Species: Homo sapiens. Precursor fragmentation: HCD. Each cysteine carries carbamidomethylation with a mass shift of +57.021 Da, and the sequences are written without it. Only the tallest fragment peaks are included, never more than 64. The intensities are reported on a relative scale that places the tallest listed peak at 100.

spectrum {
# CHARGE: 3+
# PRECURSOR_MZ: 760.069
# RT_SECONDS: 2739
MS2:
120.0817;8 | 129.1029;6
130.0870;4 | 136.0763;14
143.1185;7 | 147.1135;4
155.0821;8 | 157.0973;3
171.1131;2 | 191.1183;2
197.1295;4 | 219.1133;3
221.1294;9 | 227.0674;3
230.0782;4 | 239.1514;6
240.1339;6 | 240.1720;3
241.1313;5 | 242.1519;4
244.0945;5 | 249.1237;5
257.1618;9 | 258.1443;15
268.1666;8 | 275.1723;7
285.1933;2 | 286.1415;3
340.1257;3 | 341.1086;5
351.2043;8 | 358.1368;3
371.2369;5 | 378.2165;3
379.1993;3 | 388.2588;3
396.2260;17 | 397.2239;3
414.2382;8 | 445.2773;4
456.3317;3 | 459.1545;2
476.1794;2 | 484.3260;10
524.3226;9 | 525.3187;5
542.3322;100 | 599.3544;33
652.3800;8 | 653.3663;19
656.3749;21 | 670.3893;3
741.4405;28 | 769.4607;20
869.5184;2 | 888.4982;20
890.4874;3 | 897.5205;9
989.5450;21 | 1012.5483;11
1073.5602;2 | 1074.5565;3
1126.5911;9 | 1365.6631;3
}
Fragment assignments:
ion	m/z
y1	147.11
y2	275.17
y3	388.26
y4	445.28
y5	542.33
y6	670.39
y8	888.50
y9	989.55
b2	258.14
b7	769.46
b8	897.52
b9	1012.55
b10	1126.59
y1-18	129.10
y1-17	130.09
y2-18	257.16
y6-17	653.37
b2-18	240.13
a8	869.52
int. GI-28	143.12
int. PG	155.08
int. GI	171.11
int. FA-28	191.12
int. FA	219.11
int. TF-28	221.13
int. DN	230.08
int. IQ	242.15
int. QD	244.09
int. TF	249.12
int. PGI	268.17
int. LDG	286.14
int. QDN	358.14
int. QPGI	396.23
imm. F	120.08
imm. Y	136.08
Candidate sequences:
* (+42.01)-SKLLDGIQDNYTFAQPGIQK [high]
Elemental formula: C102H160N26O33 | Calculated mass: 2277.1641 Da | Share of listed intensity explained: 65% | Source protein: TBC1 domain family member 22B (TBC1D22B, Q9NU19) | Location: 356-375 | Organism: Homo sapiens